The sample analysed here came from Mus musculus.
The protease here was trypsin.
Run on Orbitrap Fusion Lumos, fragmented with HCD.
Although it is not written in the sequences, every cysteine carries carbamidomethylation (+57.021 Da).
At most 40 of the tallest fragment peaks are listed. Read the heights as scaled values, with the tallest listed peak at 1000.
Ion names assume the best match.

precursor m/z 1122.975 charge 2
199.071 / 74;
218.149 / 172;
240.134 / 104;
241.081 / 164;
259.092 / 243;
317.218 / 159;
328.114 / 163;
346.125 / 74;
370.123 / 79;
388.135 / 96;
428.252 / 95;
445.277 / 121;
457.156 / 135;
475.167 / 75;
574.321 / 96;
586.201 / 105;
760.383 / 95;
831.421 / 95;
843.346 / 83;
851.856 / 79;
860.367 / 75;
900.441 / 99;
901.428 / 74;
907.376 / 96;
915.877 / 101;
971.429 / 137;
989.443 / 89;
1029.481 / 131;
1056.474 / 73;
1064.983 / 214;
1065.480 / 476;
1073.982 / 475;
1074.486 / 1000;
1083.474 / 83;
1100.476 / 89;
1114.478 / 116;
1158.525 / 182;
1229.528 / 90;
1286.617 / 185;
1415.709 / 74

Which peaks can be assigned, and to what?
- 199.07: b2-H2O
- 218.15: y2
- 241.08: int(EE-H2O)
- 259.09: int(EE)
- 317.22: y3
- 328.11: b3-H2O
- 346.13: b3
- 370.12: int(EEE-H2O)
- 388.14: int(EEE)
- 428.25: y4-NH3
- 445.28: y4
- 457.16: b4-H2O
- 475.17: b4
- 574.32: y5
- 586.20: b5-H2O
- 760.38: y7
- 831.42: y8
- 851.86: b15-H3PO4^2
- 900.44: y9-H3PO4
- 901.43: y16-H3PO4^2
- 915.88: b16-H3PO4^2
- 971.43: b8-H2O
- 989.44: b8
- 1029.48: y10-H3PO4
- 1073.98: parent-H3PO4^2
- 1074.49: parent-H3PO4^2 isotope
- 1100.48: b9-H2O
- 1158.53: y11-H3PO4
- 1229.53: b10-H2O
- 1286.62: y12-H3PO4

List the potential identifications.
1. ESEEEEKKEES[+79.9663]AGEEQVAK, 0.99